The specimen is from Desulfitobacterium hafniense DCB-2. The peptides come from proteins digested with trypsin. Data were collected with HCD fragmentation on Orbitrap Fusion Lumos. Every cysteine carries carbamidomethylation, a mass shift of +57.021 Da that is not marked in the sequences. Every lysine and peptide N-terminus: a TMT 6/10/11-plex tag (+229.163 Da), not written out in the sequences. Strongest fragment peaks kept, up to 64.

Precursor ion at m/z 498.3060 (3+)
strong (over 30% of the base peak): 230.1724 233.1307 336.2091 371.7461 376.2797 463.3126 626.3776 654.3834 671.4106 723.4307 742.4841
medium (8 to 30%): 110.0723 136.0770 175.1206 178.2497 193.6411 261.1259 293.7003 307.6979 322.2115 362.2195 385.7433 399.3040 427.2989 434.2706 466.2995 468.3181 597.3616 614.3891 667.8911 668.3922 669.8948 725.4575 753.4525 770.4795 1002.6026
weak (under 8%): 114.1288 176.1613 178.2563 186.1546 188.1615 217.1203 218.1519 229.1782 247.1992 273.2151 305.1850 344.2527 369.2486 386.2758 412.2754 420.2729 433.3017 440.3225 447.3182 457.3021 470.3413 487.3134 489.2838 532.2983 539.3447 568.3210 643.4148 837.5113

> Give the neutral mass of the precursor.
First m/z − 1.00728, then × 3: 1491.896 Da.

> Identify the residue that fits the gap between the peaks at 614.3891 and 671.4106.
The two peaks differ by 57.0215; this matches glycine (G), residue mass 57.0215.

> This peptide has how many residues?
The peptide is 9 residues long.

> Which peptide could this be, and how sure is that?
RVEGVPYSK (0.99)

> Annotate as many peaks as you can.
Imm-Y	136.0770
b1²⁺	193.6411
whole tag	230.1724
internal PY-CO	233.1307
internal PY	261.1259
b3²⁺	307.6979
b4²⁺	336.2091
y4²⁺	362.2195
y1	376.2797
b5²⁺	385.7433
b1	386.2758
b6²⁺	434.2706
y2	463.3126
b2-NH3	468.3181
b3-NH3	597.3616
b3	614.3891
y3	626.3776
a4	643.4148
b4-NH3	654.3834
b4	671.4106
y4	723.4307
a5	742.4841
b5-NH3	753.4525
b5	770.4795

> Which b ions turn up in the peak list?
b1, b3, b4, b5 and b6.

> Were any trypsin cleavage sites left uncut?
1, located after R1.

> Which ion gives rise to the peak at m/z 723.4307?
The ion observed at m/z 723.4307 is y4. It represents the last 4 residues (PYSK), charge 1+.